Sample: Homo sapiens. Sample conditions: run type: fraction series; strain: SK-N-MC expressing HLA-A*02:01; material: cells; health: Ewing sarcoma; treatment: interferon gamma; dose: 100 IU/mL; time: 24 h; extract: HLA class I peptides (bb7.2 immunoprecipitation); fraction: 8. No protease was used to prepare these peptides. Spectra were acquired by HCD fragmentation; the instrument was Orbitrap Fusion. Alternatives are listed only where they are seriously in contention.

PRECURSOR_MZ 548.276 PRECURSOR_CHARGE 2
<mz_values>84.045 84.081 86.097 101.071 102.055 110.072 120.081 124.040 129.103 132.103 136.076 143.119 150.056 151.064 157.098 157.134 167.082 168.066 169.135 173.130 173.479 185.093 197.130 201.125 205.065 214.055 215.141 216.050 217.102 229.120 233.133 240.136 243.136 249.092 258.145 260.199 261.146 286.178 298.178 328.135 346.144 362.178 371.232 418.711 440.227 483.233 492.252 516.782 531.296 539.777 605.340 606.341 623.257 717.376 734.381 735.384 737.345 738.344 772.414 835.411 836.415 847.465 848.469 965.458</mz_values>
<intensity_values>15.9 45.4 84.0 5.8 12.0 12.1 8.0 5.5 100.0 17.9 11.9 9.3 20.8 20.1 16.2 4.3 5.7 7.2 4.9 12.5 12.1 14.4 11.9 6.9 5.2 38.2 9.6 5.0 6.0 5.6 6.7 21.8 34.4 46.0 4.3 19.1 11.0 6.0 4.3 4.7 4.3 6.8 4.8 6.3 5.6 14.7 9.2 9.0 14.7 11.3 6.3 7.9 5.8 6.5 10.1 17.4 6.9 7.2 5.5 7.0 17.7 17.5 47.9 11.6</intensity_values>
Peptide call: TM(ox)IEICEKL
Posterior probability: 99%
Modifications: oxidation on M2
Intensity explained: 34%
Bonds covered: 6 of 8
From protein: Methionine aminopeptidase 2 (METAP2, P50579)
Protein positions: 192-200
Measured neutral mass: 1094.537 Da
Marked peaks: 132.103 = y1, 260.199 = y2, 492.252 = y4, 605.340 = y5, 734.381 = y6, 847.465 = y7, 249.092 = b2, 362.178 = b3, 371.232 = y3-18, 185.093 = b2-64, 298.178 = b3-64, 328.135 = internal EIC-18, 346.144 = internal EIC, 84.045 = imm E-18, 84.081 = imm K-17, 86.097 = imm L/I, 102.055 = imm E